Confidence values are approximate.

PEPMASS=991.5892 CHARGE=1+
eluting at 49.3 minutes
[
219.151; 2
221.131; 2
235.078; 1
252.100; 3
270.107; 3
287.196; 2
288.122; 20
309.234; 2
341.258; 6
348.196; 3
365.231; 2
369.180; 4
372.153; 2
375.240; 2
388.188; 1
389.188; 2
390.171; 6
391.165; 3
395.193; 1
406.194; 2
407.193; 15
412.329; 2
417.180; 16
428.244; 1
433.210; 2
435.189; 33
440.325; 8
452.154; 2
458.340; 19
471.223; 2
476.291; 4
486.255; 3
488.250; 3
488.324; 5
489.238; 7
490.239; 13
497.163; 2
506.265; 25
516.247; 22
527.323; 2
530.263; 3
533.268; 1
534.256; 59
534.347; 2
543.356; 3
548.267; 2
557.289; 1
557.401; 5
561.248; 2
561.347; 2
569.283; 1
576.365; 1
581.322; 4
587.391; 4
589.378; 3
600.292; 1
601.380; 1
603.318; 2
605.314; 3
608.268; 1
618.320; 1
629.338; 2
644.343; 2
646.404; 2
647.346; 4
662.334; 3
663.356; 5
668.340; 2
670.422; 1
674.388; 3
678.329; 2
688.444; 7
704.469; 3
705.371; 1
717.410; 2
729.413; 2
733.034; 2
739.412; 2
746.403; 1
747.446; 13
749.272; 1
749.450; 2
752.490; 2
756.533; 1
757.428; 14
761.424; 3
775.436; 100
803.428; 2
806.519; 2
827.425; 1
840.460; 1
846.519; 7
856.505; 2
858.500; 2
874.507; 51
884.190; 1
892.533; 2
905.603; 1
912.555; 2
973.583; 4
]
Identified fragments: y4 (458.340) | y5 +V (557.401) | y6 +F (704.469) | b3 +GET (288.122) | b4 +F (435.189) | b5 +V (534.256) | b7 +KL (775.436) | b8 +V (874.507) | y4-H2O (440.325) | b4-H2O (417.180) | b5-H2O (516.247) | b6-H2O (644.343) | b7-H2O (757.428) | b8-H2O (856.505) | a4 (407.193) | a5 (506.265) | a7 (747.446) | a8 (846.519) | precursor-H2O (973.583) | VKL internal (341.258) | TFV internal (348.196) | FVK internal (375.240) | TFVK internal (476.291) | FVKL internal (488.324)
Candidate: GETFVKLVV
Confidence in the match: 0.99
Lower-ranked matches: none in contention
Formula: C47H78N10O13 | Taxon: Homo sapiens | Order not fixed by the main ion series: G1-T3, K6-L7

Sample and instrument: The sample under study is from Homo sapiens. The study asks how interferon-alpha changes the HLA class I peptide repertoire presented by pancreatic beta cells, relevant to type 1 diabetes. This dataset holds the validation arm: HLA-I-bound peptides eluted from untreated primary human islet preparations from two non-diabetic donors, each injected twice. The sample: material: pancreatic islets; clinical group: non-diabetic donor; treatment: none (untreated); extract: HLA class I-bound peptides (W6/32 immunoprecipitation). The experiment did not involve protease digestion of the sample. Acquisition instrument: timsTOF SCP.